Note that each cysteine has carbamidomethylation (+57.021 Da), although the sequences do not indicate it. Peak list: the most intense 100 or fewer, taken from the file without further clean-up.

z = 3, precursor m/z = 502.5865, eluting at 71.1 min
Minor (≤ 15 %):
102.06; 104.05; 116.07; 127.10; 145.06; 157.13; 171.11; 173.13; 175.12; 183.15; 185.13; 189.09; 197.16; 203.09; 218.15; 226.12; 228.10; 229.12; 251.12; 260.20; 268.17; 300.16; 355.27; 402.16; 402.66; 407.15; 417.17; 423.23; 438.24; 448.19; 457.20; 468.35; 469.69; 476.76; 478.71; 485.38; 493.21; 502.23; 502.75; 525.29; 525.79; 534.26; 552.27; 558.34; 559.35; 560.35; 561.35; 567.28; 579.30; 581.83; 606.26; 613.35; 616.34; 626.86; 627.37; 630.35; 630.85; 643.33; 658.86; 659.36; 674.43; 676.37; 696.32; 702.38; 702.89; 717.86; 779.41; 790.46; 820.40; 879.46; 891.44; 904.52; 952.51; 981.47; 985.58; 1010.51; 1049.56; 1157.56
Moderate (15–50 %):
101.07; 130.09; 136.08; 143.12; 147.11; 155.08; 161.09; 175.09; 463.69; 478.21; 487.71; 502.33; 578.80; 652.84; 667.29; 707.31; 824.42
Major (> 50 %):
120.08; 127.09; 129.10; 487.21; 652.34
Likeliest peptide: AMFGFKKEEGYAK - confident
Calculated mass: 1504.7384 Da
Protein match: ADP,ATP carrier protein 2 (PET9, P18239)
Observed mass: 1504.738 Da
Peaks accounted for: imm(E) at 102.06, imm(M) at 104.05, imm(F) at 120.08, y1-H2O at 129.10, y1-NH3 at 130.09, imm(Y) at 136.08, y1 at 147.11, a2 at 175.09, b2 at 203.09, y2 at 218.15, y4 at 438.24, y8 2+ at 476.76, y5 at 567.28, y10 2+ at 578.80, y11-H2O 2+ at 643.33, y11 2+ at 652.34, y11 2+ iso1 at 652.84, y6 at 696.32, y12 2+ at 717.86, y7 at 824.42, y8 at 952.51

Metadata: The sample was obtained from Saccharomyces cerevisiae. Sample details: material: mitochondria. The proteins had been digested by trypsin. Acquired on Orbitrap Exploris 480.